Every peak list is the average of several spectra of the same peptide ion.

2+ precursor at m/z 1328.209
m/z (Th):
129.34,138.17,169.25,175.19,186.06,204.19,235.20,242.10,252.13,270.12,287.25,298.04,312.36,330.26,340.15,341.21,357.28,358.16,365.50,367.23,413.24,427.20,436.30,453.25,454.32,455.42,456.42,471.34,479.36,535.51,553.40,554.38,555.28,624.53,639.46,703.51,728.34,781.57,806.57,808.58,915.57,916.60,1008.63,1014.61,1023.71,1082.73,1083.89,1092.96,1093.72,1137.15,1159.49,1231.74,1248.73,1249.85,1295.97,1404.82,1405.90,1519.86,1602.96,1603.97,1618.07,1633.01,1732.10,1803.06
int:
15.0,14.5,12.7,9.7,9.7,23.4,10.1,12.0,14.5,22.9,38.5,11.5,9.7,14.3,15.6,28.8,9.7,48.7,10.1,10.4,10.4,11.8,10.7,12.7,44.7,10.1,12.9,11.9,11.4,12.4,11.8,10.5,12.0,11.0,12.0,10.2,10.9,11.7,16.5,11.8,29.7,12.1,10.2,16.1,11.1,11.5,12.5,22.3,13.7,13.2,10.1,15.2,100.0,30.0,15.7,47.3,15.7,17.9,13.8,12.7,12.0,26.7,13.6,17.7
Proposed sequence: DNGAIPATIAVLDGVPHVGLNNEQLK
Match probability: 90%
Next best: -
Chemical formula: C116H191N33O38; Monoisotopic mass: 2654.4028 Da; Explained intensity: 56%; Backbone bonds with an ion: 12 of 25; Stretches of unproven order: D1-G3, P6-A7, T8-I9, G14-V15, P16-H17, G19-K26
Peak identities: y11 at 1248.73, b4 at 358.16, y13 at 1404.82, b5-NH3 at 454.32, b3 at 287.25, y11 M+1 at 1249.85, y8 at 915.57, b4-NH3 at 341.21, y15 at 1633.01, b3-NH3 at 270.12, y14 at 1519.86, y17 at 1803.06, y9 at 1014.61, y13 M+1 at 1405.90, b4-H2O at 340.15, y11-NH3 at 1231.74, a4 at 330.26, y16 at 1732.10, b5-H2O at 453.25, y8 M+1 at 916.60, b7 at 639.46, b5 at 471.34, b11 at 1023.71, y6-NH3 at 728.34, b5-NH3 M+1 at 455.42

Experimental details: Biological source: Zea mays. The fragmentation method was HCD. Low-resolution MS/MS; allow 0.5 m/z on fragment masses.